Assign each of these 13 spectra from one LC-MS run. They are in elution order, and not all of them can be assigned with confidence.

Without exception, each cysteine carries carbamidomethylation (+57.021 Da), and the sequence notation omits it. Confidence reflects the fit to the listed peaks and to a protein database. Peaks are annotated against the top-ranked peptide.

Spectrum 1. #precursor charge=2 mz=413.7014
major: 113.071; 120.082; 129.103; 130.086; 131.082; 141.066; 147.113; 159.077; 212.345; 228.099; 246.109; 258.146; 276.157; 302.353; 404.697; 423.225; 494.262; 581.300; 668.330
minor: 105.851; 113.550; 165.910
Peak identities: y1 +K (147.113) | y2 +E (276.157) | y3 +F (423.225) | y4 +A (494.262) | y5 +S (581.300) | y6 +S (668.330) | b2 +GT (159.077) | b3 +S (246.109) | y1-18 (129.103) | y1-17 (130.086) | y2-18 (258.146) | b2-18 (141.066) | b3-18 (228.099) | a2 (131.082) | parent-18^2 (404.697) | immonium F (120.082)
Peptide call: GTSSAFEK, 99%
Formula: C35H55N9O14
Matched intensity: 75%
Species: Saccharomyces cerevisiae

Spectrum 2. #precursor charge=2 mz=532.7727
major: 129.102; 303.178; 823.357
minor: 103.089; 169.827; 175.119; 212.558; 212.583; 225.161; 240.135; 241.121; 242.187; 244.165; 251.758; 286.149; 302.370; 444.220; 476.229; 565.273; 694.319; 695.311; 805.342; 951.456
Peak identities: y1 +R (175.119) | y2 +Q (303.178) | y4 +FD (565.273) | y5 +E (694.319) | y6 +E (823.357) | y7 +K (951.456) | y7^2 (476.229) | b2 +LK (242.187) | y2-17 (286.149) | y6-18 (805.342) | b2-17 (225.161)
Peptide call: LKEEFDQR, 99%
Formula: C46H73N13O16
Matched intensity: 54%
Species: Saccharomyces cerevisiae

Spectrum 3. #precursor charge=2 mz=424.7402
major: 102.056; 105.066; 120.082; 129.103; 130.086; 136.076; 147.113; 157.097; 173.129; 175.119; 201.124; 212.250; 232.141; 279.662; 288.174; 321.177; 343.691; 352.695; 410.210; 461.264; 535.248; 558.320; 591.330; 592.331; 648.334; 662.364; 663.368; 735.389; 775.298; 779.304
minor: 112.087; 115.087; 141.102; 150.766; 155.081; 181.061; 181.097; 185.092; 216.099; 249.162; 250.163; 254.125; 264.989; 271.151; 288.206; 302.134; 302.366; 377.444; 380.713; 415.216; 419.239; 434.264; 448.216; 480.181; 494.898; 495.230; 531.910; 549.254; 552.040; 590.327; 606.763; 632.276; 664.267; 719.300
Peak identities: y1 +K (147.113) | y3 +SS (321.177) | y4 +L (434.264) | y7 +SDV (735.389) | b2 +IS (201.124) | b4 +DV (415.216) | y1-18 (129.103) | y1-17 (130.086) | a2 (173.129)
Peptide call: ISDVLSSK, 95%
Formula: C36H65N9O14
Matched intensity: 19%
Species: Saccharomyces cerevisiae

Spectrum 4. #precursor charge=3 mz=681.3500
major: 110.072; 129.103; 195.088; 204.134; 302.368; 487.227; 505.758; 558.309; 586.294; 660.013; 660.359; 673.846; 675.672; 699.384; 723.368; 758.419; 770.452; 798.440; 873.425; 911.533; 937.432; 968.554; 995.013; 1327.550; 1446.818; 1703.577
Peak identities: y2 +GK (204.134) | y9 (937.432) | b4 (487.227) | b5 +V (586.294) | b6 +I (699.384) | b7 +V (798.440) | b8 +L (911.533) | b9 +G (968.554) | y1-18 (129.103) | b13-18^2 (673.846) | a7 (770.452) | parent-64^3 (660.013) | parent-17^3 (675.672) | GH internal (195.088) | immonium H (110.072)
Peptide call: RSENVIVLGHDGSVVEM(+15.99)GK, 90%
Formula: C85H144N26O30S
Matched intensity: 66%
Species: Saccharomyces cerevisiae

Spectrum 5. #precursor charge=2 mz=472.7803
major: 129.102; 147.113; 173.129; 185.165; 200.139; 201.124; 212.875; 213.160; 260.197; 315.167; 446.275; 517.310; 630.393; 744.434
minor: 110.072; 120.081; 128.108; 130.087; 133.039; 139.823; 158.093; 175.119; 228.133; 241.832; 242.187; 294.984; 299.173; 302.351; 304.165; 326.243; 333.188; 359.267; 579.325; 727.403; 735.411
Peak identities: y1 +R (175.119) | y3 +SA (333.188) | y4 +I (446.275) | y5 +A (517.310) | y6 +L (630.393) | y7 +N (744.434) | b2 +SI (201.124) | b3 +N (315.167) | y1-17 (158.093) | a2 (173.129) | IN-28 internal (200.139) | IN internal (228.133) | NLA internal (299.173)
Peptide call: SINLAISAR, 99%
Formula: C40H73N13O13
Matched intensity: 48%
Species: Saccharomyces cerevisiae

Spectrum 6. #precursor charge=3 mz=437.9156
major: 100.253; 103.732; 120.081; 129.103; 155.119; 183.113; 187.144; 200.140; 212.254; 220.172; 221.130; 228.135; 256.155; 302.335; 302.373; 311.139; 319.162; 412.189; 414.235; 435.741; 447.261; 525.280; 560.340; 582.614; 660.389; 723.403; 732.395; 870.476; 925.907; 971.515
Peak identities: y3 +GDK (319.162) | y4 +K (447.261) | y5 +I (560.340) | y6 +Y (723.403) | y7 +F (870.476) | y7^2 (435.741) | y8 +T (971.515) | b2 +IN (228.135) | y1-18 (129.103) | a2 (200.140) | FY internal (311.139) | TFY internal (412.189) | IKGD internal (414.235) | immonium F (120.081)
Peptide call: INITFYIKGDK, 99%
Formula: C62H98N14O17
Matched intensity: 58%
Species: Saccharomyces cerevisiae

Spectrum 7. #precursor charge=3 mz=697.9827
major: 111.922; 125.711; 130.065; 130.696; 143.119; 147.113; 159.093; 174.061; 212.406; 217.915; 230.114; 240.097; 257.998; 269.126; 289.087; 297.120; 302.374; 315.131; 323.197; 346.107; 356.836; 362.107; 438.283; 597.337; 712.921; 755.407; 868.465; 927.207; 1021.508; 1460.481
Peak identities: y1 +K (147.113) | y5 (597.337) | y7 +AS (755.407) | b1 +(+42.01)-M (174.061) | b2 +D (289.087) | b3 +G (346.107)
Peptide call: (+42.01)-MDGMFAM(+15.99)PGAAAGAASPQQPK, 70%; or (+42.01)-MDGM(+15.99)FAMPGAAAGAASPQQPK, 20%
Same sequence; the site is what is uncertain.
Species: Saccharomyces cerevisiae

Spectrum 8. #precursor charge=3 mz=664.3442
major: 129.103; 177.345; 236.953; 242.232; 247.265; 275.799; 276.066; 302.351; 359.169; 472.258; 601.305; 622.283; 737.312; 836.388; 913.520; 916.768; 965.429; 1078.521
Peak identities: y5 (622.283) | y6 +D (737.312) | y7 +V (836.388) | y8 +E (965.429) | y9 +I (1078.521) | b8 (913.520) | y1-18 (129.103) | PFNI internal (472.258) | PFNIE internal (601.305)
Peptide call: AKPFNIEIIEVDCSDIK, 90%
Formula: C88H143N21O29S
Matched intensity: 58%
Species: Saccharomyces cerevisiae

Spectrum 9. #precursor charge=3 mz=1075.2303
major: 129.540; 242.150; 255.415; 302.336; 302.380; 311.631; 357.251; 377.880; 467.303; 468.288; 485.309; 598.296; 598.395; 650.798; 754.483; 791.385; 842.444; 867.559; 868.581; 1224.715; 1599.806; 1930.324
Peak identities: y3 +PIK (357.251) | y4 +Q (485.309) | y5 +I (598.395) | y7 +GV (754.483) | y8 +I (867.559) | y11 +NNE (1224.715) | b11^2 (650.798) | y4-18 (467.303) | y4-17 (468.288) | b14-18^2 (791.385) | IQ internal (242.150)
Peptide call: ELEDAIRPDTCLVSVMAVNNEIGVIQPIK, 90%
Formula: C139H235N37O46S2
Matched intensity: 56%
Species: Saccharomyces cerevisiae

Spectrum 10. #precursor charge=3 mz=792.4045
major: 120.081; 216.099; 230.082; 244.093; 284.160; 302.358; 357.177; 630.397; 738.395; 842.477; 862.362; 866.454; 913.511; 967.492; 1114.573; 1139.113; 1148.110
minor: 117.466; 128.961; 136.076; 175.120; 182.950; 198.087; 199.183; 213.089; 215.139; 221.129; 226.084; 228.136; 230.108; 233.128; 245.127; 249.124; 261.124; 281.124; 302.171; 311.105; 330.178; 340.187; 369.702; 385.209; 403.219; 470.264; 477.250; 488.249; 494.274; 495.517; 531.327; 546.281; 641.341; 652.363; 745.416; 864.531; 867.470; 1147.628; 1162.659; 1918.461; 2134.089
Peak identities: y1 +R (175.120) | y5 (531.327) | y6 +V (630.397) | y7 +D (745.416) | y8 +P (842.477) | y9 +A (913.511) | b2 +YM(+15.99) (311.105) | b7 (862.362) | immonium Y (136.076)
Peptide call: YM(+15.99)PDPELPYINLAPDVISGVR, 90%
Formula: C108H167N25O33S
Matched intensity: 17%
Species: Saccharomyces cerevisiae

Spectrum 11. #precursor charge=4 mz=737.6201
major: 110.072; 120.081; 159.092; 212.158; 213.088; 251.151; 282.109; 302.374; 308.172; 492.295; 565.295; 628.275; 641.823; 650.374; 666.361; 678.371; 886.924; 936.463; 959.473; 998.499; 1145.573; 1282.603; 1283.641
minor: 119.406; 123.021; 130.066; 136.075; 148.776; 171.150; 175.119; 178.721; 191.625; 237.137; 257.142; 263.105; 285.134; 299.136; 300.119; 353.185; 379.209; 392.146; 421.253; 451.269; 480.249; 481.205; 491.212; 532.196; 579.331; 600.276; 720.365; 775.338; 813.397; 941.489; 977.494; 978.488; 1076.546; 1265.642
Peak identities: y1 +R (175.119) | y3 +YI (451.269) | y4 +Q (579.331) | y5 +S (666.361) | y8 +GFA (941.489) | y9 +G (998.499) | y10 +F (1145.573) | y11^2 +H (641.823) | y14^2 +DEV (813.397) | y15^2 +F (886.924) | y16^2 +V (936.463) | b2 +LH (251.151) | b3 +G (308.172) | b4 +L (421.253) | b5 +A (492.295) | b6 +W (678.371) | b9 +PDS (977.494) | b10 +V (1076.546) | y6-17 (720.365) | b7-18^2 (379.209) | b9-18 (959.473) | b9-18^2 (480.249) | PD internal (213.088) | VH internal (237.137) | HF-28 internal (257.142) | FD internal (263.105) | PDS-18 internal (282.109) | HF internal (285.134) | PDS internal (300.119) | FDE internal (392.146) | DEVH internal (481.205) | immonium H (110.072) | immonium F (120.081) | immonium Y (136.075) | immonium W (159.092)
Peptide call: LHGLAWPDSVVFDEVHFGGFASQYIR, 99%
Formula: C139H195N35O37
Matched intensity: 72%
Species: Saccharomyces cerevisiae

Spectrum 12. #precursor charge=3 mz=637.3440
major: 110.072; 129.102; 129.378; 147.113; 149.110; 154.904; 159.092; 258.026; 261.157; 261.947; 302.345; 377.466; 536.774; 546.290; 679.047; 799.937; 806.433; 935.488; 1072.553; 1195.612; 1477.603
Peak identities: y1 +K (147.113) | y2 +N (261.157) | y5 +GDL (546.290) | y7 +FL (806.433) | y8 +E (935.488) | y9 +H (1072.553) | y9^2 (536.774) | y1-18 (129.102) | immonium H (110.072) | immonium W (159.092)
Peptide call: LPTNWIIHEFLGDLNK, 90%
Formula: C90H136N22O24
Matched intensity: 53%
Species: Saccharomyces cerevisiae

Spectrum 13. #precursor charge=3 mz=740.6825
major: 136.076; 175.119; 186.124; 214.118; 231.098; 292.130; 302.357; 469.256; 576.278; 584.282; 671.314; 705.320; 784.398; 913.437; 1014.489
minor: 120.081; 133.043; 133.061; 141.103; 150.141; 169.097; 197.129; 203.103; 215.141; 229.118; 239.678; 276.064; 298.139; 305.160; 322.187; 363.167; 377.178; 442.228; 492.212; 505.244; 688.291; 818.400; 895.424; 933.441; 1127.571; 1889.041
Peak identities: y1 +R (175.119) | y2 +F (322.187) | y3 +F (469.256) | y4 +D (584.282) | y5 +S (671.314) | y6 +L (784.398) | y7 +E (913.437) | y8 +T (1014.489) | y9 +I (1127.571) | b2 +NV (214.118) | b3 +Y (377.178) | b4 +Q (505.244) | b5 +A (576.278) | b6 +E (705.320) | b7 +I (818.400) | y2-17 (305.160) | y7-18 (895.424) | b6-17 (688.291) | a2 (186.124) | IT-18 internal (197.129) | TE-28 internal (203.103) | IT internal (215.141) | ID internal (229.118) | TE internal (231.098) | DC internal (276.064) | YQ internal (292.130) | YQA internal (363.167) | QAEI internal (442.228) | YQAE internal (492.212) | immonium F (120.081) | immonium C(cam) (133.043) | immonium Y (136.076)
Peptide call: NVYQAEIDCITELSDFFR, 99%
Formula: C98H146N24O33S
Matched intensity: 90%
Species: Saccharomyces cerevisiae

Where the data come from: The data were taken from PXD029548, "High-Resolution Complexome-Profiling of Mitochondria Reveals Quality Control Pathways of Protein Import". The specimen is from Saccharomyces cerevisiae. Complexome profiling of yeast mitochondria: digitonin-solubilised mitochondrial protein assemblies were separated by blue native gel electrophoresis, the gel lane was cryo-sliced into 0.3 mm slices and each slice was analysed by quantitative LC-MS to build abundance-mass profiles for the mitochondrial proteome. The profiles were used to find assemblies and quality-control factors at the protein import gate. The proteins underwent trypsin digestion. These spectra were measured on Orbitrap Exploris 480.